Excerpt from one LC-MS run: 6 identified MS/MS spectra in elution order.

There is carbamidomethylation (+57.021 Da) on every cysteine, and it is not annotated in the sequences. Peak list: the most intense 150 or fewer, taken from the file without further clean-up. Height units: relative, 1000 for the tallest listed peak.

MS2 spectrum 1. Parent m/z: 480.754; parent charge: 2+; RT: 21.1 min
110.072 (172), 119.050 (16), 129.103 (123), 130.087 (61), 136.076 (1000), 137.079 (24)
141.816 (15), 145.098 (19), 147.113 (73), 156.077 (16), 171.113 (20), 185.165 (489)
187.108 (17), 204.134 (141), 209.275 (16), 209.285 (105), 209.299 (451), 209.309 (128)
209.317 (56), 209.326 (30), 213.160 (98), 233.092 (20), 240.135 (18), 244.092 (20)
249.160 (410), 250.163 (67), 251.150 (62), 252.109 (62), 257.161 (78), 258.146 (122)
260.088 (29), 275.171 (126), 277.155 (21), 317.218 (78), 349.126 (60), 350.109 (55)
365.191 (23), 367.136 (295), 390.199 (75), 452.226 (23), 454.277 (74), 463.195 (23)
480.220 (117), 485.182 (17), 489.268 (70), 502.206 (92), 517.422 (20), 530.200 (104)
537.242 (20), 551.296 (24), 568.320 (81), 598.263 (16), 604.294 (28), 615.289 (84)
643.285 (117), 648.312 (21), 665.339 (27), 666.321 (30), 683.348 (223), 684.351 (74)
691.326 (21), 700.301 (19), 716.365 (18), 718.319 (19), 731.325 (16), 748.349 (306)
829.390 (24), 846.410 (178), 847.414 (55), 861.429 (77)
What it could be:
1. VLGSDVDQK 99%
Modified residues: none
Fragment assignments: 147.113 y(1) | 275.171 y(2) | 390.199 y(3) | 489.268 y(4) | 604.294 y(5) | 691.326 y(6) | 748.349 y(7) | 861.429 y(8) | 213.160 b(2) | 129.103 y(1)-H2O | 130.087 y(1)-NH3 | 257.161 y(2)-H2O | 258.146 y(2)-NH3 | 731.325 y(7)-NH3 | 185.165 a(2) | 260.088 int GSD

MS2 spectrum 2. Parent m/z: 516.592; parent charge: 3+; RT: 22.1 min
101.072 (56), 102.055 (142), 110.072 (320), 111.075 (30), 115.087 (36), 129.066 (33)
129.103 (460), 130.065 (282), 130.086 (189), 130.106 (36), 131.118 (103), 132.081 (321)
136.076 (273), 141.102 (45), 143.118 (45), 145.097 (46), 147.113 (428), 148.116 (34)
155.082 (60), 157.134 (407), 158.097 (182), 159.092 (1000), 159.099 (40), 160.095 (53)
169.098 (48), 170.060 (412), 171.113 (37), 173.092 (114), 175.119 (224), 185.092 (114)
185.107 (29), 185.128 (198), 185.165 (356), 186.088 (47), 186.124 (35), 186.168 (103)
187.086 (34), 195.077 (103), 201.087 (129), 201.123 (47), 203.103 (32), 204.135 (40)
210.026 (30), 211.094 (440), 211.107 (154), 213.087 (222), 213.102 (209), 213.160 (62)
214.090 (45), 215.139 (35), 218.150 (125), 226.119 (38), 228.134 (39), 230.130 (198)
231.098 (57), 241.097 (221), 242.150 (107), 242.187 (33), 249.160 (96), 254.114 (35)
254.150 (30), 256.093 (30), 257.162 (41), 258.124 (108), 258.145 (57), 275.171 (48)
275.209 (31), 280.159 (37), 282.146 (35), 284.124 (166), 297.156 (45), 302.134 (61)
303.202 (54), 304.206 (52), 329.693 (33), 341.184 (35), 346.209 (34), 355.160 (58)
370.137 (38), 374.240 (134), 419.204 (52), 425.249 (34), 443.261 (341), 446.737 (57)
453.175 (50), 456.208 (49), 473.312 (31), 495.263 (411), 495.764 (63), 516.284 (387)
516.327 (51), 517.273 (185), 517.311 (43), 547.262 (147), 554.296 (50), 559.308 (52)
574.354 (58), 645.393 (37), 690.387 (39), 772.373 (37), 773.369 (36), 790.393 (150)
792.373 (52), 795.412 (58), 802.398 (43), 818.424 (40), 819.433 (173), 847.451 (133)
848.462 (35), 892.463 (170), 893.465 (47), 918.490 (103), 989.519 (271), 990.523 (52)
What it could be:
1. WAETAPPSHQPGAAK 99%
Modified residues: none
Fragment assignments: 147.113 y(1) | 218.150 y(2) | 145.097 y(3)++ | 346.209 y(4) | 443.261 y(5) | 795.412 y(8) | 892.463 y(9) | 446.737 y(9)++ | 989.519 y(10) | 495.263 y(10)++ | 258.124 b(2) | 129.103 y(1)-H2O | 130.086 y(1)-NH3 | 201.123 y(2)-NH3 | 554.296 y(6)-NH3 | 230.130 a(2) | 226.119 int PGA | 282.146 int PPS | 284.124 int AET-H2O | 297.156 int PGAA | 302.134 int AET | 419.204 int PPSH | 547.262 int PPSHQ | 101.072 Q immonium | 102.055 E immonium | 110.072 H immonium | 159.092 W immonium | 111.075 H immonium iso1 | 130.106 y(1)-H2O iso1 | 148.116 y(1) iso1 | 160.095 W immonium iso1 | 495.764 y(10)++ iso1 | 893.465 y(9) iso1 | 990.523 y(10) iso1

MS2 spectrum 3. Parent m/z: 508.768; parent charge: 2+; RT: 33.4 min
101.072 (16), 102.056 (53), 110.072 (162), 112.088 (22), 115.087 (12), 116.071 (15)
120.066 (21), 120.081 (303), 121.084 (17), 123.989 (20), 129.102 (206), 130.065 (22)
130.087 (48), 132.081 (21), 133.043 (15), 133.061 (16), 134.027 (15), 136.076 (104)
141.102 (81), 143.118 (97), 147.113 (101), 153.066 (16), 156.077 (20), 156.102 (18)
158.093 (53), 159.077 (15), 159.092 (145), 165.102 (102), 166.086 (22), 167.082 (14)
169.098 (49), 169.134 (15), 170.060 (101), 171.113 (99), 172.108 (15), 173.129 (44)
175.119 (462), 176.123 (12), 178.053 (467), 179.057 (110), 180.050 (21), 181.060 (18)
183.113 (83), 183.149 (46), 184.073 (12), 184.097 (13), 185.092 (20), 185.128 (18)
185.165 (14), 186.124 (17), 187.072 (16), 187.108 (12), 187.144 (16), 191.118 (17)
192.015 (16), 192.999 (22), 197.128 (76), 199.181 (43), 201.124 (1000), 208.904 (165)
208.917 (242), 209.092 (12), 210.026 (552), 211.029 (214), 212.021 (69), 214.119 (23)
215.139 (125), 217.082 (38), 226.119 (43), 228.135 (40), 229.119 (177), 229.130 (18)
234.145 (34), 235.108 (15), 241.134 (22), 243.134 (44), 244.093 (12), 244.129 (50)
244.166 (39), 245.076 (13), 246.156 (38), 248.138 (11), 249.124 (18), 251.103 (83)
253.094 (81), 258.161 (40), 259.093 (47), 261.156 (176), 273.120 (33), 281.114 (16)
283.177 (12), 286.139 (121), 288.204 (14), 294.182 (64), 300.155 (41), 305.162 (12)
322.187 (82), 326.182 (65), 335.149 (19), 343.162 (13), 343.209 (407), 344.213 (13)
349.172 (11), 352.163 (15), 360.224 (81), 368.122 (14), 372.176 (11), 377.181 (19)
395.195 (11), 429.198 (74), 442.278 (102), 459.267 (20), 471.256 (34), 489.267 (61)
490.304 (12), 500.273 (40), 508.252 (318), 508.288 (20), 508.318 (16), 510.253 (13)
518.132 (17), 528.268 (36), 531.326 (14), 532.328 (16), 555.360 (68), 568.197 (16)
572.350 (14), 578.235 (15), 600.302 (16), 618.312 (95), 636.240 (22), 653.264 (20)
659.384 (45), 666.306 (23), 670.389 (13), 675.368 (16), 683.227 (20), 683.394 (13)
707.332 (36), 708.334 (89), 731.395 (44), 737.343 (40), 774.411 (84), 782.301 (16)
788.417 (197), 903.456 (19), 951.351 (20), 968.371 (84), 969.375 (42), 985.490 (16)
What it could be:
1. DLGLEEVNK 99%
Modified residues: none
Fragment assignments: 147.113 y(1) | 261.156 y(2) | 360.224 y(3) | 489.267 y(4) | 618.312 y(5) | 731.395 y(6) | 788.417 y(7) | 229.119 b(2) | 286.139 b(3) | 528.268 b(5) | 129.102 y(1)-H2O | 130.087 y(1)-NH3 | 244.129 y(2)-NH3 | 471.256 y(4)-H2O | 600.302 y(5)-H2O | 201.124 a(2) | 500.273 a(5) | 300.155 int GLE | 343.162 int EVN | 372.176 int LEE | 429.198 int GLEE | 102.056 E immonium
Probable co-eluting peptide: WVDHDEADLVPAR [z=3] - 175.119 y(1) | 246.156 y(2) | 343.209 y(3) | 442.278 y(4) | 555.360 y(5) | 653.264 b(5) | 670.389 y(6) | 968.371 b(8) | 985.490 y(9)

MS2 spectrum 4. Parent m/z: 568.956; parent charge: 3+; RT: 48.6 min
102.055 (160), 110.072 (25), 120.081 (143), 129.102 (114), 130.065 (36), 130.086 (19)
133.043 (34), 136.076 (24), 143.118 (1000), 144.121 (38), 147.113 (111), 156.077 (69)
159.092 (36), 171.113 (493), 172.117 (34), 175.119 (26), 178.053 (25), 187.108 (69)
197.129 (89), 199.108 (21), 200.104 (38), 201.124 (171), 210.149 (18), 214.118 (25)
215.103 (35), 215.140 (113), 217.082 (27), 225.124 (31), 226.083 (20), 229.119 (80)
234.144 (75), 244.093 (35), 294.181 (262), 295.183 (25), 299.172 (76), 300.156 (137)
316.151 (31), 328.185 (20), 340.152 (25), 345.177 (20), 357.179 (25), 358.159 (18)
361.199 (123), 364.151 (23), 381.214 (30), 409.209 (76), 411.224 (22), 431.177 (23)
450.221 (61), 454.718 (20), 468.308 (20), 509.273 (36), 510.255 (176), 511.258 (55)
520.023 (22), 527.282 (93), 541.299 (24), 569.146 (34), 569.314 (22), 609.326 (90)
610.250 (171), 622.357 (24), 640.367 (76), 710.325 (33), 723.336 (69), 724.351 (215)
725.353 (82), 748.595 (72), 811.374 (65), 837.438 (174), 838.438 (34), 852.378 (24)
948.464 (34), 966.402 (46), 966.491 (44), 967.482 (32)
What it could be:
1. QAVVEIVNEICSESK 99%
Modified residues: only the fixed ones
Fragment assignments: 147.113 y(1) | 234.144 y(2) | 450.221 y(4) | 610.250 y(5) | 723.336 y(6) | 852.378 y(7) | 200.104 b(2) | 299.172 b(3) | 527.282 b(5) | 640.367 b(6) | 129.102 y(1)-H2O | 130.086 y(1)-NH3 | 345.177 y(3)-H2O | 381.214 b(4)-NH3 | 509.273 b(5)-H2O | 510.255 b(5)-NH3 | 622.357 b(6)-H2O | 328.185 int VVE | 357.179 int NEI | 102.055 E immonium | 133.043 C(cam) immonium | 511.258 b(5)-NH3 iso1

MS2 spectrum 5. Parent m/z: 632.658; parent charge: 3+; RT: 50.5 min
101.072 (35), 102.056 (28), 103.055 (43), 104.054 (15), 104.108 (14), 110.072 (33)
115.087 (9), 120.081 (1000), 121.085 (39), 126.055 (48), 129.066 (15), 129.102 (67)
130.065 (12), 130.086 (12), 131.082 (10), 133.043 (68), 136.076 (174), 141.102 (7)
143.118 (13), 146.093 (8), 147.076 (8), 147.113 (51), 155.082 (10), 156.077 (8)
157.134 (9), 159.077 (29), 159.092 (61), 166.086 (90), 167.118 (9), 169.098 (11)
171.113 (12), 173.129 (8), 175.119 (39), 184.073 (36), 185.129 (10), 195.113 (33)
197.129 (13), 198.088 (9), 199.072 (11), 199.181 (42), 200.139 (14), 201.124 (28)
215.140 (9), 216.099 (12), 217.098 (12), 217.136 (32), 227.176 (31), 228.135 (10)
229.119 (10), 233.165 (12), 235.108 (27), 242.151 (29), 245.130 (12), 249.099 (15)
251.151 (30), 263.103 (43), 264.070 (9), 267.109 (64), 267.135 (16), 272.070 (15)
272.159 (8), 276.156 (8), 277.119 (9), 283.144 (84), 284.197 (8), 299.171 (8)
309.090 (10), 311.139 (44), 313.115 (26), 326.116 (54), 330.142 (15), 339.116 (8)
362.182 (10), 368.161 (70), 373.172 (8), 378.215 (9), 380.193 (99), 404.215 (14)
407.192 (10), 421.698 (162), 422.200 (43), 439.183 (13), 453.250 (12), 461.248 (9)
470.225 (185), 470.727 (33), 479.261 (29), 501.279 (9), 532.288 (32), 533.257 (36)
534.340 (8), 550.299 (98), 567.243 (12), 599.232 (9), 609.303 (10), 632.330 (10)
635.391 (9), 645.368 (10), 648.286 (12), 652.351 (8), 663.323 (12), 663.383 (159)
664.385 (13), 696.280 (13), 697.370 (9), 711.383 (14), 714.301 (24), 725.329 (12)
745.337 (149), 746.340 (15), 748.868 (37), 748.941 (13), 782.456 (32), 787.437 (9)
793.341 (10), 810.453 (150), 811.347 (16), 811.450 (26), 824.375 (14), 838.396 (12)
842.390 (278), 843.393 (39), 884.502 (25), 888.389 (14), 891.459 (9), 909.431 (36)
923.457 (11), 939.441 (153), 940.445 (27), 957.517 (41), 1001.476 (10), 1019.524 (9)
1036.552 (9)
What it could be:
1. EHLVALFFPPPDEGAEK 99%
Modified residues: none
Fragment assignments: 147.113 y(1) | 276.156 y(2) | 404.215 y(4) | 533.257 y(5) | 267.135 y(5)++ | 648.286 y(6) | 745.337 y(7) | 373.172 y(7)++ | 842.390 y(8) | 421.698 y(8)++ | 939.441 y(9) | 470.225 y(9)++ | 267.109 b(2) | 380.193 b(3) | 479.261 b(4) | 550.299 b(5) | 663.383 b(6) | 810.453 b(7) | 957.517 b(8) | 129.102 y(1)-H2O | 130.086 y(1)-NH3 | 824.375 y(8)-H2O | 249.099 b(2)-H2O | 362.182 b(3)-H2O | 461.248 b(4)-H2O | 532.288 b(5)-H2O | 645.368 b(6)-H2O | 102.056 a(1) | 635.391 a(6) | 782.456 a(7) | 101.072 int GA-CO | 129.066 int GA | 143.118 int VA-CO | 157.134 int AL-CO | 167.118 int PP-CO | 171.113 int VA | 185.129 int AL | 195.113 int PP | 217.136 int FP-CO | 245.130 int FP | 251.151 int HL | 284.197 int LVA | 407.192 int PPPD | 439.183 int PPDE | 567.243 int PPDEGA | 599.232 int PDEGAE | 110.072 H immonium | 120.081 F immonium | 121.085 F immonium iso1 | 422.200 y(8)++ iso1 | 470.727 y(9)++ iso1 | 664.385 b(6) iso1 | 746.340 y(7) iso1 | 811.450 b(7) iso1 | 843.393 y(8) iso1 | 940.445 y(9) iso1

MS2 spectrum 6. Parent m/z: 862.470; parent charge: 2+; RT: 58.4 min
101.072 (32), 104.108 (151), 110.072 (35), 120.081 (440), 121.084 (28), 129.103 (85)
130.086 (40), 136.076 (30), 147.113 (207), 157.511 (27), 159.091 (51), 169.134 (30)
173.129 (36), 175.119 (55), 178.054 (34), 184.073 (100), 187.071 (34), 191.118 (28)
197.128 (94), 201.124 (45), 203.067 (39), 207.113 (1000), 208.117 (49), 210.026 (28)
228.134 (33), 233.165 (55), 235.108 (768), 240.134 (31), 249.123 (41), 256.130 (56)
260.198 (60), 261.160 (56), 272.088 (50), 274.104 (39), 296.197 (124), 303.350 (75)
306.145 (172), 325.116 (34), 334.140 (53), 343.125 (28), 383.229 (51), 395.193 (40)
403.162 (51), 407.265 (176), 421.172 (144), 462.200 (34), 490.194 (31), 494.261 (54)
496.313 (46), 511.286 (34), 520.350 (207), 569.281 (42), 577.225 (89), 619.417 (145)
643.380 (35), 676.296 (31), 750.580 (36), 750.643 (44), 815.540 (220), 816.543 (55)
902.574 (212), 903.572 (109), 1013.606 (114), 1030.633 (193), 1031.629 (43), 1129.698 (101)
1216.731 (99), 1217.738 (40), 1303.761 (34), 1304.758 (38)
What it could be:
1. SFADSSVQSPVVLFLK 99%
Modified residues: none
Fragment assignments: 147.113 y(1) | 260.198 y(2) | 407.265 y(3) | 520.350 y(4) | 619.417 y(5) | 815.540 y(7) | 902.574 y(8) | 1030.633 y(9) | 1129.698 y(10) | 1216.731 y(11) | 1303.761 y(12) | 235.108 b(2) | 306.145 b(3) | 421.172 b(4) | 129.103 y(1)-H2O | 130.086 y(1)-NH3 | 1013.606 y(9)-NH3 | 643.380 y(12)-H2O++ | 403.162 b(4)-H2O | 490.194 b(5)-H2O | 577.225 b(6)-H2O | 676.296 b(7)-H2O | 207.113 a(2) | 169.134 int PV-CO | 187.071 int AD | 197.128 int PV | 203.067 int DS | 228.134 int VQ | 233.165 int LF-CO | 261.160 int LF | 274.104 int ADS | 296.197 int PVV | 334.140 int FAD | 383.229 int SPVV | 101.072 Q immonium | 120.081 F immonium | 121.084 F immonium iso1 | 208.117 a(2) iso1 | 816.543 y(7) iso1 | 903.572 y(8) iso1 | 1031.629 y(9) iso1 | 1217.738 y(11) iso1 | 1304.758 y(12) iso1

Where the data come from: Species: Macrostomum lignano. Sample details: strain: DV1; material: tail tissue; extract: deglycosylated. The proteins had been digested by trypsin. The peptide ions were fragmented by HCD; the mass spectrometer was Q Exactive.